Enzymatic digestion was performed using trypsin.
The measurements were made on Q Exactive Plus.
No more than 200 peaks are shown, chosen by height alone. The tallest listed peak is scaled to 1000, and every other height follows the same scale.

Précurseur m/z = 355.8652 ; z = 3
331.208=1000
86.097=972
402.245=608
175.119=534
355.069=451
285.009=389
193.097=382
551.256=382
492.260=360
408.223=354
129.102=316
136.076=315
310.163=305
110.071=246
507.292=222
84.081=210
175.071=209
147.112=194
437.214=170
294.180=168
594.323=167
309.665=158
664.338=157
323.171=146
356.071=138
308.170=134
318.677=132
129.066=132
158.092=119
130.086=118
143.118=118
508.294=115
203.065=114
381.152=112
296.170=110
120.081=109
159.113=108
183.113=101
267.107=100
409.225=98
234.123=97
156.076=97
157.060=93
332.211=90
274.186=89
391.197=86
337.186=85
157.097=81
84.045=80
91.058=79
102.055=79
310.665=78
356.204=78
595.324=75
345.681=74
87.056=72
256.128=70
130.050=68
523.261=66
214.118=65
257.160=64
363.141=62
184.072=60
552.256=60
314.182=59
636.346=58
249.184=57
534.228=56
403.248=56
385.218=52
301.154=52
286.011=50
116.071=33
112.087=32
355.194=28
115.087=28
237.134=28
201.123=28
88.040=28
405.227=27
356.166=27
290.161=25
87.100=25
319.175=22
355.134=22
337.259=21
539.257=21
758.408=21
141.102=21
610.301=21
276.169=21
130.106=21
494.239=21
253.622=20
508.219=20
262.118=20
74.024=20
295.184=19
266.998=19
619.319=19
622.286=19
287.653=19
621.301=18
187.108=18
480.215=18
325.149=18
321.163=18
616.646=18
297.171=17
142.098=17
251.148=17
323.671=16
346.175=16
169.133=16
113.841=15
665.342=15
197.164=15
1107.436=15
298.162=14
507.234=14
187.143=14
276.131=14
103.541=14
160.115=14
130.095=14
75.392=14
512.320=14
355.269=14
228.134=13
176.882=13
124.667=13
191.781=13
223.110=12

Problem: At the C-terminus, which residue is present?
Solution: Arginine, symbol R.

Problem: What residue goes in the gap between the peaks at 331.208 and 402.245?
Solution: Taking the difference yields 71.037, in agreement with alanine (A), residue mass 71.037.

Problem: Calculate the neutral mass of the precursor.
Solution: 1064.574 Da. Working: subtract the proton mass 1.00728 from the m/z, then multiply by 3.

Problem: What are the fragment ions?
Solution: 175.12 (y(1)); 274.19 (y(2)); 331.21 (y(3)); 402.25 (y(4)); 758.41 (y(7)); 308.17 (b(3)); 437.21 (b(4)); 551.26 (b(5)); 276.13 (b(5)^2+); 664.34 (b(6)); 158.09 (y(1)-17); 257.16 (y(2)-17); 314.18 (y(3)-17); 385.22 (y(4)-17); 290.16 (b(3)-18); 534.23 (b(5)-17); 143.12 (a(2)); 523.26 (a(5)); 636.35 (a(6)); 228.13 (AGV internal); 363.14 (HEN-18 internal); 381.15 (HEN internal); 480.22 (VHEN internal); 84.05 (E-18 immonium); 86.10 (L/I immonium); 87.06 (N immonium); 102.06 (E immonium); 110.07 (H immonium); 112.09 (R-17 immonium); 87.10 (L/I immonium iso1); 332.21 (y(3) iso1); 403.25 (y(4) iso1); 552.26 (b(5) iso1); 665.34 (b(6) iso1)

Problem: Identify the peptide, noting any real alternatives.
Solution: AVHENLAGVR
P(correct): 99%
Could also be: none in contention